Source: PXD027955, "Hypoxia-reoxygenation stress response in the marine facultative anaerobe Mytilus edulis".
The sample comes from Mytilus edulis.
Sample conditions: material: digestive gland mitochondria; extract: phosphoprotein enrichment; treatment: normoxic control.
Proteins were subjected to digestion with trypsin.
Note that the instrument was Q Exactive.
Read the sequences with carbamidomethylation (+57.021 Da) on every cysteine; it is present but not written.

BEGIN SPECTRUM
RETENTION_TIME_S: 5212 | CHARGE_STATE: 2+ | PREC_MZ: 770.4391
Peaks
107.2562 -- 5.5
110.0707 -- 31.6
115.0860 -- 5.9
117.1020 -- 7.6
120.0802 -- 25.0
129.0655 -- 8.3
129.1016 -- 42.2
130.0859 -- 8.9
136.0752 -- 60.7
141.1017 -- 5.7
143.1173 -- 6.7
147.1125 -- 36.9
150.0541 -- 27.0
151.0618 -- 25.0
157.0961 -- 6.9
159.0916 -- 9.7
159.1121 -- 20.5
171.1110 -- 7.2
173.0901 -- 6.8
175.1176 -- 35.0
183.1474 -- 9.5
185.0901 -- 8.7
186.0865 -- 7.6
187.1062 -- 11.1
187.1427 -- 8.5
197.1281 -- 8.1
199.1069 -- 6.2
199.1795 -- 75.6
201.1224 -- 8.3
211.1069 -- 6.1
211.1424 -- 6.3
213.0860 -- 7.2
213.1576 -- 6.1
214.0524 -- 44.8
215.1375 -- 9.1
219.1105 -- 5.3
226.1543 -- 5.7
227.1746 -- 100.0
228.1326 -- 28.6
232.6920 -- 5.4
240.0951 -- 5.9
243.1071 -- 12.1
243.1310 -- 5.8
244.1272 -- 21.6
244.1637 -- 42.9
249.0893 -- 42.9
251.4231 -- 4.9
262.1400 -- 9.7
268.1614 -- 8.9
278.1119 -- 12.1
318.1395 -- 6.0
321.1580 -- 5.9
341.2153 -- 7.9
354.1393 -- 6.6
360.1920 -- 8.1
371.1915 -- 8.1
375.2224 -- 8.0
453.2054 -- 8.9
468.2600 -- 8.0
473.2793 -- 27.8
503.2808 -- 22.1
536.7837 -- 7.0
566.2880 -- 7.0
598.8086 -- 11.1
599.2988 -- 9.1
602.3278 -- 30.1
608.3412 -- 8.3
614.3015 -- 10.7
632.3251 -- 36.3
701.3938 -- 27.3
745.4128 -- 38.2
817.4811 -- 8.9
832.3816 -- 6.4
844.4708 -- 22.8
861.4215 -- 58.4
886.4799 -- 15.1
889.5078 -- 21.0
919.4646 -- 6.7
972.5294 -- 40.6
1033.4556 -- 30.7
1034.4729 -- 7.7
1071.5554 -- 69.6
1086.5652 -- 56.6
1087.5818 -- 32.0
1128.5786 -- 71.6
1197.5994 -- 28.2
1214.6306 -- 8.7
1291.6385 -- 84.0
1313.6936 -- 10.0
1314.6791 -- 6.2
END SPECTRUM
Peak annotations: {"147.1125": "y1 +K", "262.1400": "y2 +D", "375.2224": "y3 +L", "503.2808": "y4 +Q", "632.3251": "y5 +E", "745.4128": "y6 +I", "844.4708": "y7 +V", "972.5294": "y9 +GA", "1086.5652": "y10 +N", "1214.6306": "y11 +Q", "1313.6936": "y12 +V", "227.1746": "b2 +LL", "129.1016": "y1-18", "130.0859": "y1-17", "244.1272": "y2-18", "1197.5994": "y11-17", "598.8086": "y11-18^2", "599.2988": "y11-17^2", "608.3412": "b6-17", "199.1795": "a2", "228.1326": "int(GAV)", "243.1071": "int(NGA)", "341.2153": "int(LVQ)", "371.1915": "int(IEQ)"}
Top hit: LLVQNGAVIEQLDK
Confidence: very high
Mods: none | Elemental formula: C68H118N18O22 | Theoretical neutral mass: 1538.8668 Da | Share of listed intensity explained: 36% | Cleavages seen: 11 of 13 | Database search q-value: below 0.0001 | Protein: PARP (MEDL_31155, A0A8S3S6V7) | Position in protein: 794-807 | Residues whose order the peaks leave open: G6-A7
Apparently also in the isolation window: TM[Oxidation]YGPLCVEIANR, charge 2, m/z 770.37; its peaks: y1 175.1176, b2 249.0893, y4 473.2793, y5 602.3278, y6 701.3938, y7 861.4215, y9 1071.5554, y10 1128.5786, y11 1291.6385